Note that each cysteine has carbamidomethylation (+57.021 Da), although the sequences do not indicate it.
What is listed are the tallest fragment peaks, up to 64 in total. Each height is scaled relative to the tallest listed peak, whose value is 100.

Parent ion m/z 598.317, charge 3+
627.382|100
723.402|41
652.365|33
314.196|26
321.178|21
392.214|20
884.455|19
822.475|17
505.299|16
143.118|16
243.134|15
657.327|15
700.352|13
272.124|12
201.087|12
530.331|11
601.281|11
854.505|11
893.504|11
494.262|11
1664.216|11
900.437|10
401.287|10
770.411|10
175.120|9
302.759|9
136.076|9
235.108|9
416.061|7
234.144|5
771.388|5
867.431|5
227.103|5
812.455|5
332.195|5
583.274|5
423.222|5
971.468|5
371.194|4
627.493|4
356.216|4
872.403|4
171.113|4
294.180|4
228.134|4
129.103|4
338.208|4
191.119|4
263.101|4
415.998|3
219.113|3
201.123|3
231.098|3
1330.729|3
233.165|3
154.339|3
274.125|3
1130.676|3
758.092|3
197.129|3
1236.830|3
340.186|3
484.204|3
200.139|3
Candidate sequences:
  VGDVTEVAEAVAFLASSK	99%
Elemental formula: C79H129N19O28
Monoisotopic mass: 1791.9254 Da
Observed mass: 1791.929 Da
Order not fixed by the main ion series: V1-D3, T5-E6, S17-K18
Assigned peaks: y7+ at 723.40, y6+ at 652.37, y3+ at 321.18, y4+ at 392.21, y8+ at 822.48, y5+ at 505.30, b7+ at 700.35, b3+ at 272.12, b6+ at 601.28, y9+ at 893.50, b9+ at 900.44, y2+ at 234.14, b8+ at 771.39, int AFL at 332.20, b6-H2O+ at 583.27, b10+ at 971.47, b4+ at 371.19, a2+ at 129.10

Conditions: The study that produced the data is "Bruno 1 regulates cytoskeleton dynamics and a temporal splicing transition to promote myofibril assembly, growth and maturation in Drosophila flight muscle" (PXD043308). The analysed material came from Drosophila melanogaster. The sample: material: flight muscle. The enzyme used for digestion was trypsin. Tandem mass spectra were obtained on Q Exactive HF by means of HCD fragmentation.